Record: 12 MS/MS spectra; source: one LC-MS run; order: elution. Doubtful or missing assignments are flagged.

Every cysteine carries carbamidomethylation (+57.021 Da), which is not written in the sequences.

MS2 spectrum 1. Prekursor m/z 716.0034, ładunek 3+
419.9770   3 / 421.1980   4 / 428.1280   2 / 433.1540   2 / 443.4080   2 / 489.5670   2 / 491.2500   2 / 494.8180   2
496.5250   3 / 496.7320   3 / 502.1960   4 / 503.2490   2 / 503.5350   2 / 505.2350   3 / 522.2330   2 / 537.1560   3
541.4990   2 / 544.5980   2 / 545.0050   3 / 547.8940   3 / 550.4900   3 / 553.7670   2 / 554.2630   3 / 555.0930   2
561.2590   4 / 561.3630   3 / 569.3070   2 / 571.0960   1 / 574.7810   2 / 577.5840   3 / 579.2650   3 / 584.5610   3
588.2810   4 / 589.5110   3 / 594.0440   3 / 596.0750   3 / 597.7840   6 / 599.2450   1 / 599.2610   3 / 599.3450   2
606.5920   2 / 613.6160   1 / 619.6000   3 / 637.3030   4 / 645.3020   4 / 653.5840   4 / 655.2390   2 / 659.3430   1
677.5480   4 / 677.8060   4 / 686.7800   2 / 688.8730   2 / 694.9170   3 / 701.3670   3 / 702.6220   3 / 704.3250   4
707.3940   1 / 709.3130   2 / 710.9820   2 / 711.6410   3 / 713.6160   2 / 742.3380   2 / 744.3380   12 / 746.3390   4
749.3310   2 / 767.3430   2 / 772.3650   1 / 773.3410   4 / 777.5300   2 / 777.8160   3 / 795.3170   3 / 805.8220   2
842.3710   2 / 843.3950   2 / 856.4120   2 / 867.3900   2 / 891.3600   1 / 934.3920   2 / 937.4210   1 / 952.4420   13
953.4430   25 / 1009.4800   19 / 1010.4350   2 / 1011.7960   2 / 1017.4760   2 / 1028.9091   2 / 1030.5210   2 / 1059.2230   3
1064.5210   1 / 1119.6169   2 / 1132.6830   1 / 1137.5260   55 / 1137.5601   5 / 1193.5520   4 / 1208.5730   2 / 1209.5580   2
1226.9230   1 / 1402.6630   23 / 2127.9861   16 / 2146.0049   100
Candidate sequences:
1. NKPM(ox)GAEPPAPSPGGPPSGNDR, 0.90
Calculated monoisotopic mass: 2144.9909 Da
Fragment ions:
b8^2 421.20
b10-NH3^2 496.73
internal-PM(ox)GAE 502.20
b10^2 505.24
b11^2 553.77
b12-H2O^2 588.28
internal-PM(ox)GAEP 599.25
b13-NH3^2 637.30
y6 645.30
y7 742.34
b7 744.34
b18^2 843.40
y20^2 952.44
y10 953.44
b10 1009.48
y12 1137.53
b12 1193.55
y13 1208.57
y15 1402.66
precursor 2146.00

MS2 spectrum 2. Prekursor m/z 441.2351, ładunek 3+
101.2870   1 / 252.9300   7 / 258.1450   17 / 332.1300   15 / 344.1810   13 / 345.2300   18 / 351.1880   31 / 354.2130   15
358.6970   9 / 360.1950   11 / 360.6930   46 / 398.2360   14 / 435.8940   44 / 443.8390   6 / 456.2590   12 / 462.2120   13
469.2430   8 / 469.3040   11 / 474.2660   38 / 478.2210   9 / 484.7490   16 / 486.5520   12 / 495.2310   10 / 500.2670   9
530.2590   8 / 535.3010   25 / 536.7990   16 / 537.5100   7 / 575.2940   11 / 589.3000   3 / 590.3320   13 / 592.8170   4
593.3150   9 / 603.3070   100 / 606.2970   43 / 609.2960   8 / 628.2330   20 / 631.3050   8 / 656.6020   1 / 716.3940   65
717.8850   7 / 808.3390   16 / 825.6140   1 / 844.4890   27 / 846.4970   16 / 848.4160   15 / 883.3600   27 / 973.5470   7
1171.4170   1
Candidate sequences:
1. HDPQKLEELGR, 0.99
Calculated monoisotopic mass: 1320.6786 Da
Fragment ions:
b3-H2O 332.13
y3 345.23
b6-H2O^2 351.19
internal-PQK 354.21
y6^2 358.70
b6^2 360.20
y4-H2O 456.26
internal-DPQK 469.24
y4 474.27
internal-KLEE 500.27
y9^2 535.30
y10^2 592.82
y5 603.31
b5 606.30
y6 716.39
y7 844.49
b7 848.42

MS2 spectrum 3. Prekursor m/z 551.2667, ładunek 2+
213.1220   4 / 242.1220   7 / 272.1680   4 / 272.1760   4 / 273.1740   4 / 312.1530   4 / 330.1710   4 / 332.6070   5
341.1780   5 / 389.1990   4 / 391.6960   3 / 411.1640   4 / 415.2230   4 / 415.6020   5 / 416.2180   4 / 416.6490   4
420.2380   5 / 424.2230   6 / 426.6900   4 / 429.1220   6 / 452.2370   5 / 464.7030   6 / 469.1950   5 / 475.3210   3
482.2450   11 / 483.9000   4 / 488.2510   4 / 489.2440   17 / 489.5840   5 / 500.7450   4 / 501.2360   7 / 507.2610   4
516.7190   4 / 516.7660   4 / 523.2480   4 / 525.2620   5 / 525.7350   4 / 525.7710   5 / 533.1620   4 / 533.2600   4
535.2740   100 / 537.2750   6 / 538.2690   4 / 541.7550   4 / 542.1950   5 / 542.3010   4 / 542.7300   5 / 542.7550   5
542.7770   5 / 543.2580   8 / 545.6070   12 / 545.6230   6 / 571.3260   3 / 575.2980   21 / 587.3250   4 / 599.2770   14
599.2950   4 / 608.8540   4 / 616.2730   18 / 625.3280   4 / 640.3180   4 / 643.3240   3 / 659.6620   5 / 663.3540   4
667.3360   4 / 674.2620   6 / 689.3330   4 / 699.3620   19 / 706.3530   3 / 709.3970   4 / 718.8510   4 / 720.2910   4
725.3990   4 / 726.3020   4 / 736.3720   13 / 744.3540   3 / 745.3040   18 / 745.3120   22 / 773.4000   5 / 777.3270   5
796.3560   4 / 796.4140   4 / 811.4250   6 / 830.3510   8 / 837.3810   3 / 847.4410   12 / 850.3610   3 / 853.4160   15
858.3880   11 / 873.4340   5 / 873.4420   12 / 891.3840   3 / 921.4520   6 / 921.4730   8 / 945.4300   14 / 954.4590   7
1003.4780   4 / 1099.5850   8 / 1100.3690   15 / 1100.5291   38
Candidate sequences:
1. GVSLEDNDPR, 0.90
Calculated monoisotopic mass: 1100.5098 Da
Fragment ions:
y2 272.17
y8-NH3^2 464.70
y4 501.24
precursor-NH3^2 542.76
y5 616.27
y6 745.31
b8 830.35
y7 858.39
y8 945.43

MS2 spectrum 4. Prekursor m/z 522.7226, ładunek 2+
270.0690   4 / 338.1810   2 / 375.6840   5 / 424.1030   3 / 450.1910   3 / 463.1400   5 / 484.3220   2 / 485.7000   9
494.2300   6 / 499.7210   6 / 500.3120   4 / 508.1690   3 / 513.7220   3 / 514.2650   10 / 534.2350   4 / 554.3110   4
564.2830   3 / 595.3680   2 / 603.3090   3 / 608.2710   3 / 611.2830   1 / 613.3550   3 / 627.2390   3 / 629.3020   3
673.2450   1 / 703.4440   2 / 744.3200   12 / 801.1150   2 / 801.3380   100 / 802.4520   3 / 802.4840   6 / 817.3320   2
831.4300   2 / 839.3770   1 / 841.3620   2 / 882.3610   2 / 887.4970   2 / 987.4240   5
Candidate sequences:
1. GWGDDGYFK, 0.99
Calculated monoisotopic mass: 1043.4349 Da
Fragment ions:
y8-NH3^2 485.70
precursor-H2O^2 513.72
y4 514.27
y5-H2O 611.28
y5 629.30
y6 744.32
y7 801.34
y8 987.42

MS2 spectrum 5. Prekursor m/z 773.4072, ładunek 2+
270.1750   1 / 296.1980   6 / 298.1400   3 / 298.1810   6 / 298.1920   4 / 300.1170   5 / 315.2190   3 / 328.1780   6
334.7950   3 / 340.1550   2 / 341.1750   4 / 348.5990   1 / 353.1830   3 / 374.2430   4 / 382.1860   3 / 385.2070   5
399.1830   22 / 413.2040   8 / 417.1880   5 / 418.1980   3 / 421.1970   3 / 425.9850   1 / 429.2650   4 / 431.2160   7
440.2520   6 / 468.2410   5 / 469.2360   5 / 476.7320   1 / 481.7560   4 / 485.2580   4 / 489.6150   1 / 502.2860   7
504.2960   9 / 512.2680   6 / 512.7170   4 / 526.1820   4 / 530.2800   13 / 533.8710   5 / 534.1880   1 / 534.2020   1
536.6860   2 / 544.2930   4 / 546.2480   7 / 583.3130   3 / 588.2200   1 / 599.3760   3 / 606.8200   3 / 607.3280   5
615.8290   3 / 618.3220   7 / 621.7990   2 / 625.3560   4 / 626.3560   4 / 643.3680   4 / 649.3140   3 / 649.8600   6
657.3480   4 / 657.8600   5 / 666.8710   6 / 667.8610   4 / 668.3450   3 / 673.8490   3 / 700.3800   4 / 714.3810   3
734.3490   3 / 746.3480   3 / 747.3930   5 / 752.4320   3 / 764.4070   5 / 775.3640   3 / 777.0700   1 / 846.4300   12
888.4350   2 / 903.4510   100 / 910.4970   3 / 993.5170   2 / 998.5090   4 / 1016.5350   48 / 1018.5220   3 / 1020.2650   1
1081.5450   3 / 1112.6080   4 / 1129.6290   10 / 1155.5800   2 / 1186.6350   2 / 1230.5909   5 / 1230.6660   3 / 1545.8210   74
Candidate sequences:
1. VDTTILGLDDERAK, 0.90
Calculated monoisotopic mass: 1544.8046 Da
Fragment ions:
b3-H2O 298.14
b4-H2O 399.18
internal-DTTI 431.22
a5 502.29
b5-H2O 512.27
b5 530.28
y11-NH3^2 607.33
y11^2 615.83
y5 618.32
b6-H2O 625.36
b6 643.37
y12-H2O^2 657.35
y12-NH3^2 657.86
b7 700.38
precursor-H2O^2 764.41
y7 846.43
y8 903.45
b9-H2O 910.50
y9-H2O 998.51
y9 1016.54
y10-NH3 1112.61
y10 1129.63
y11 1230.67

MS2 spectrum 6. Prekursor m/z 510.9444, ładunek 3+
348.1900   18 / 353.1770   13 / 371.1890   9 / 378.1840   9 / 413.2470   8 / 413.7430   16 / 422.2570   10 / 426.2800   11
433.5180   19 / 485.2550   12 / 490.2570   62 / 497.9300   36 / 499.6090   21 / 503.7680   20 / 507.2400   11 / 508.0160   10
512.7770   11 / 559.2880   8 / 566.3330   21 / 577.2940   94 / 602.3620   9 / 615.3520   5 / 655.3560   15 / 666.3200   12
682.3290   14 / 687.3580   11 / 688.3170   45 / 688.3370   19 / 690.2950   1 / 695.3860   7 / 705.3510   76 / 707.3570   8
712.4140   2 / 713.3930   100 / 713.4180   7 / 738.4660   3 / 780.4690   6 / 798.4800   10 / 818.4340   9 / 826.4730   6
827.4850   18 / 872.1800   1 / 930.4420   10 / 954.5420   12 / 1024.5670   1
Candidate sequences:
1. RVGLGTELQSLSDR, 0.90
Calculated monoisotopic mass: 1529.8162 Da
Fragment ions:
b7-H2O^2 348.19
y6^2 353.18
internal-ELQ 371.19
b8^2 413.74
b4 426.28
y4 490.26
b10-NH3^2 512.78
y5-H2O 559.29
b6-H2O 566.33
y5 577.29
y6-NH3 688.32
b7-H2O 695.39
y6 705.35
b7 713.39
a8 798.48
y7 818.43
b8 826.47
y8-NH3 930.44
b9 954.54

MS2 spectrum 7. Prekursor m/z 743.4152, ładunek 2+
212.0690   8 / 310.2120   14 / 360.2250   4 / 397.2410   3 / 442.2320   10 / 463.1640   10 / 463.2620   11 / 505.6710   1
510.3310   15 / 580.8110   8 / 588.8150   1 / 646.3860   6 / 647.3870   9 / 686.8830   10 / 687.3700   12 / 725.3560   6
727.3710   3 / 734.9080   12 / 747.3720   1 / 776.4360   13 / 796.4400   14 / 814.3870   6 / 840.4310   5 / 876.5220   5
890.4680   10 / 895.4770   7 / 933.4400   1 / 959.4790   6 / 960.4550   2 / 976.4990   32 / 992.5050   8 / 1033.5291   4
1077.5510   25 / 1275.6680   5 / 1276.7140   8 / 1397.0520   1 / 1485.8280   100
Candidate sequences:
1. LPVVTSNETSLVAR, 0.90
Calculated monoisotopic mass: 1484.8199 Da
Fragment ions:
b3 310.21
internal-PVVT 397.24
b5 510.33
y11^2 588.82
y6 646.39
y13^2 686.88
precursor-NH3^2 734.91
b8 840.43
y9-NH3 959.48
y9 976.50
y10 1077.55
y12 1275.67
precursor 1485.83

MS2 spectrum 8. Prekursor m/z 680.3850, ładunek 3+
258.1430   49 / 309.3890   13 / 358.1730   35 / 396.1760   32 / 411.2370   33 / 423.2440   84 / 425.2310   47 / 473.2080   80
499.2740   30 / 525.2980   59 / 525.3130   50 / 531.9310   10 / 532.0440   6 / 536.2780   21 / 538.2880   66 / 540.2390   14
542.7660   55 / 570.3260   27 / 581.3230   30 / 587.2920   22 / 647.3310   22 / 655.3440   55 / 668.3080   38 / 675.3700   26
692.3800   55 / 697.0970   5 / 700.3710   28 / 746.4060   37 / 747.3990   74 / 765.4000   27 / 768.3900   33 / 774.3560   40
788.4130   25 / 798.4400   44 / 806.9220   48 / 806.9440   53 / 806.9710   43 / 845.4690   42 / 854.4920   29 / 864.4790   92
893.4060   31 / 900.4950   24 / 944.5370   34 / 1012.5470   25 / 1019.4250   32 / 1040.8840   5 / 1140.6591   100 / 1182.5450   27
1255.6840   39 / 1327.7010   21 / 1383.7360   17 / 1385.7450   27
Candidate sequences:
1. ITVITQGADPVVVAEDGKVK, 0.90
Calculated monoisotopic mass: 2038.1310 Da
Fragment ions:
internal-TQGA 358.17
y8^2 423.24
y13-NH3^2 655.34
y6 675.37
y14^2 692.38
y7 746.41
y15-H2O^2 747.40
y16^2 806.92
y8 845.47
y9 944.54
y11 1140.66
y12 1255.68
y14 1383.74

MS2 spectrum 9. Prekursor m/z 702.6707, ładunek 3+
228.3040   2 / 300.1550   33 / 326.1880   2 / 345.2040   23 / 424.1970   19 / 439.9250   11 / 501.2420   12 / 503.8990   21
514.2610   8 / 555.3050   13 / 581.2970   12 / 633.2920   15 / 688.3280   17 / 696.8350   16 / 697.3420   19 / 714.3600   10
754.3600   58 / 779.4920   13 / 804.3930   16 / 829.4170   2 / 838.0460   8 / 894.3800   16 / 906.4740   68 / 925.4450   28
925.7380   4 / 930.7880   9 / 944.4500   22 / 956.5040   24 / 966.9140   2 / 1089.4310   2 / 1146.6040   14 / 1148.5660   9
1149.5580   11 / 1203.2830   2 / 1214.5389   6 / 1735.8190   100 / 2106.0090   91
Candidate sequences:
1. EAGIEVDPFGDLNTESERK, 0.60
Fragment ions:
internal-GIE 300.16
b6-H2O 581.30
y12-NH3^2 688.33
y12^2 696.84
y12^2 iso1 697.34
y13^2 754.36
y17-H2O^2 944.45
y10 1148.57
y15 1735.82
precursor 2106.01

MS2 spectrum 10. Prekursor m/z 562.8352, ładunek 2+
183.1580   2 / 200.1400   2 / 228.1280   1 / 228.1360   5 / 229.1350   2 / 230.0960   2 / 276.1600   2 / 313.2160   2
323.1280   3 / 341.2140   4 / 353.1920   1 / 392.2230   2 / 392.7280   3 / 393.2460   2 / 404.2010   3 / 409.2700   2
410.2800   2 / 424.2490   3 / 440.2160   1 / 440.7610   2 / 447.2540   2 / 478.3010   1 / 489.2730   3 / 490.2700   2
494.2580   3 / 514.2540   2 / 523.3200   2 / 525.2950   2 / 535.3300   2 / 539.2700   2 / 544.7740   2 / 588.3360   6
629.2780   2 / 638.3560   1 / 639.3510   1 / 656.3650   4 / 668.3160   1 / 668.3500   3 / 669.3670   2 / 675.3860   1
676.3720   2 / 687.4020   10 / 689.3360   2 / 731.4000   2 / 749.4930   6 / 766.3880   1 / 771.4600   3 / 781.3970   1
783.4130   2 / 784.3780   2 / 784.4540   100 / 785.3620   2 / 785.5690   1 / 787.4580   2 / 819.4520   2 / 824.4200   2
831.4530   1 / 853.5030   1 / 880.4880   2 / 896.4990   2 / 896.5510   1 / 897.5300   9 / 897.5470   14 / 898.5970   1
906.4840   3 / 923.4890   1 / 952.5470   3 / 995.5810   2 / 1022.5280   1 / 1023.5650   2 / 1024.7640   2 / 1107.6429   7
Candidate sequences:
1. LNIPVVLDNK, 0.99
Calculated monoisotopic mass: 1123.6601 Da
Fragment ions:
a2 200.14
b2 228.14
b3 341.21
y7^2 392.73
y8-NH3^2 440.76
y4 489.27
y5 588.34
internal-PVVLDN 638.36
y6 687.40
b7 749.49
y7 784.45
y8 897.55

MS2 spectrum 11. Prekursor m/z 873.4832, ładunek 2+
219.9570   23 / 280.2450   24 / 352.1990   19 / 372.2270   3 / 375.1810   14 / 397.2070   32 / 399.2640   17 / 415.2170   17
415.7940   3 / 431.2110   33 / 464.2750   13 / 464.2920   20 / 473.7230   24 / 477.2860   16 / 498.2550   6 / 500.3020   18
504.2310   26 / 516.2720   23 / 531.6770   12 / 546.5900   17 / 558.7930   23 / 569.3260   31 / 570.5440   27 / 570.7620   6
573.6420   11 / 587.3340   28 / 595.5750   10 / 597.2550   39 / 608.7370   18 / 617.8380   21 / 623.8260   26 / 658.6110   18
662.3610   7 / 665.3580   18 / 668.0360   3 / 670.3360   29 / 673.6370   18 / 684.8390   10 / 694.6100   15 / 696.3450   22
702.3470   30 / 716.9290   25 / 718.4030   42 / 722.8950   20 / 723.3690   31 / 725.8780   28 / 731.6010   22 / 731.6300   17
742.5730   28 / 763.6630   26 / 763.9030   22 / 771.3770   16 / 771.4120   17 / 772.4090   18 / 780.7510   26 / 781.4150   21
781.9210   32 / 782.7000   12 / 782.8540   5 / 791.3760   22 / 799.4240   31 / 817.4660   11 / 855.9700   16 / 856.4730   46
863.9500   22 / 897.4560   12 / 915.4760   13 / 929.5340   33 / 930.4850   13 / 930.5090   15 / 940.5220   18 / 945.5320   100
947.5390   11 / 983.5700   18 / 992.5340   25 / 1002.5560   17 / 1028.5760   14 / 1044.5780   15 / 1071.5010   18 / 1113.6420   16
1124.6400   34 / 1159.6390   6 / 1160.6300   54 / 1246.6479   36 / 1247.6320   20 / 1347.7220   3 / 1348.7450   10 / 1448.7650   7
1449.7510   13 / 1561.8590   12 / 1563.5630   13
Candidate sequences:
1. LALTTSDVQVLESELK, 0.99
Calculated monoisotopic mass: 1744.9458 Da
Fragment ions:
b4 399.26
b5 500.30
b6-H2O 569.33
b6 587.33
y11^2 623.83
y12-H2O^2 665.36
y6 718.40
y14-H2O^2 772.41
y14^2 781.42
y14^2 iso1 781.92
y7 817.47
y8 945.53
b10 1028.58
y9 1044.58
b11-NH3 1124.64
y10 1159.64
y11 1246.65
y12 1347.72
y13 1448.77
y14 1561.86

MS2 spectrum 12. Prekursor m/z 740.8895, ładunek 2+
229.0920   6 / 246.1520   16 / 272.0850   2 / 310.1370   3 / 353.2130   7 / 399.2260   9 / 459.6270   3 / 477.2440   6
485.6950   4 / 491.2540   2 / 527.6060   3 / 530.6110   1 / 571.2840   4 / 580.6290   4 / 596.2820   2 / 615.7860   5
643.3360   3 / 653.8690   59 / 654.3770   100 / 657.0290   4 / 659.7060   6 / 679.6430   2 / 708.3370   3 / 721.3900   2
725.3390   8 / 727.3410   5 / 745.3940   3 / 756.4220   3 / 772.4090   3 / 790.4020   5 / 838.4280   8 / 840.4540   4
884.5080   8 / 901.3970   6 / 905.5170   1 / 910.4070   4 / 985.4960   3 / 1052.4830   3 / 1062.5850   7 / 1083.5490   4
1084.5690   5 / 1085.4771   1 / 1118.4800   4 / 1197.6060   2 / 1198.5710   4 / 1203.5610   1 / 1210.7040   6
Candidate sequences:
1. IGIDPFLFSSDAAK, 0.90
Calculated monoisotopic mass: 1479.7609 Da
Fragment ions:
b4 399.23
y5 491.25
b6 643.34
y7 725.34
b7 756.42
y8 838.43
y9 985.50

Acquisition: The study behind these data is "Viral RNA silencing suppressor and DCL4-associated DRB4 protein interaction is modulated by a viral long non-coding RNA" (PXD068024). The sample analysed here came from Nicotiana benthamiana. The sample was digested using trypsin.